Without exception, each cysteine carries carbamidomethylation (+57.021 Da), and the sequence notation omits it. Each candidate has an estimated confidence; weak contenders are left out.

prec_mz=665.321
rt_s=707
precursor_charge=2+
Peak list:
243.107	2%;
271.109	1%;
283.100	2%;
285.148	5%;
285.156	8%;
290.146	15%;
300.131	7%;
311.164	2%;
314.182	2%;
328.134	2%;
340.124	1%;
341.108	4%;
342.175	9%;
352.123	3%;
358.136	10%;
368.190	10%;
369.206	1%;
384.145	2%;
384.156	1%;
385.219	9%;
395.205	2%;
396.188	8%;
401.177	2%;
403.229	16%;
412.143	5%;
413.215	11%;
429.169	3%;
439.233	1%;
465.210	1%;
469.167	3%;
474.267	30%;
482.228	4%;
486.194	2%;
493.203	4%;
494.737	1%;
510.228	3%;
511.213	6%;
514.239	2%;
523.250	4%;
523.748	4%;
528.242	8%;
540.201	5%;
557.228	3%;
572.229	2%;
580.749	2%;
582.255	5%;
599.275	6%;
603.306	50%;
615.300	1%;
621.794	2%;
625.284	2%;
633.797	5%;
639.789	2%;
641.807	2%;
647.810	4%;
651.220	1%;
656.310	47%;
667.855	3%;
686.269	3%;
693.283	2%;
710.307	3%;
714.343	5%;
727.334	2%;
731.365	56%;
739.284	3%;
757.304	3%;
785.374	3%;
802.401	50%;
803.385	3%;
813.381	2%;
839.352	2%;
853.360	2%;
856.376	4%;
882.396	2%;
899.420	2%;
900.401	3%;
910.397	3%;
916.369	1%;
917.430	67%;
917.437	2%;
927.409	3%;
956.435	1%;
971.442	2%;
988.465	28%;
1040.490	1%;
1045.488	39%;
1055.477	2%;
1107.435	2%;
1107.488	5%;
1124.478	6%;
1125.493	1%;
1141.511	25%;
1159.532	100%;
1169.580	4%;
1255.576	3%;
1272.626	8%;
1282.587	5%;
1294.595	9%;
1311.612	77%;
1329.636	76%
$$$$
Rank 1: GINGADAQEALDR
Confidence: 99%
PTMs: none
Matched intensity: 76%
Bond coverage: 11 of 12
Taxon: Akkermansia muciniphila
Neutral mass: 1328.627 Da
Fragment annotation:
- 243.11: int. NGA
- 285.16: b3+
- 290.15: y2+
- 314.18: a4+
- 342.18: b4+
- 358.14: int. NGAD
- 385.22: y3-H2O+
- 395.21: b5-H2O+
- 396.19: b5-NH3+
- 403.23: y3+
- 413.22: b5+
- 474.27: y4+
- 494.74: y9++
- 510.23: b6-H2O+
- 511.21: b6-NH3+
- 514.24: y10-H2O++
- 523.25: y10++
- 523.75: y10++ M+1
- 528.24: b6+
- 582.26: b7-NH3+
- 599.28: b7+
- 603.31: y5+
- 656.31: precursor-H2O++
- 710.31: b8-NH3+
- 714.34: y6-NH3+
- 727.33: b8+
- 731.37: y6+
- 785.37: y7-NH3+
- 802.40: y7+
- 839.35: b9-NH3+
- 856.38: b9+
- 899.42: y8-H2O+
- 900.40: y8-NH3+
- 910.40: b10-NH3+
- 917.43: y8+
- 927.41: b10+
- 971.44: y9-NH3+
- 988.47: y9+
- 1040.49: b11+
- 1045.49: y10+
- 1141.51: y11-H2O+
- 1159.53: y11+
- 1255.58: y12-NH3+
- 1272.63: y12+
- 1329.64: precursor+

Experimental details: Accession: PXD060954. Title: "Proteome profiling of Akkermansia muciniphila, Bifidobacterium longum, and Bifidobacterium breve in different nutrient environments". The material is from Akkermansia muciniphila ATCC BAA-835. Sample details: strain: ATCC BAA-835; treatment: monoculture; medium: BHI base medium; material: cell pellet; time: 24 h. Digested with trypsin. Tandem mass spectra were obtained on timsTOF Pro.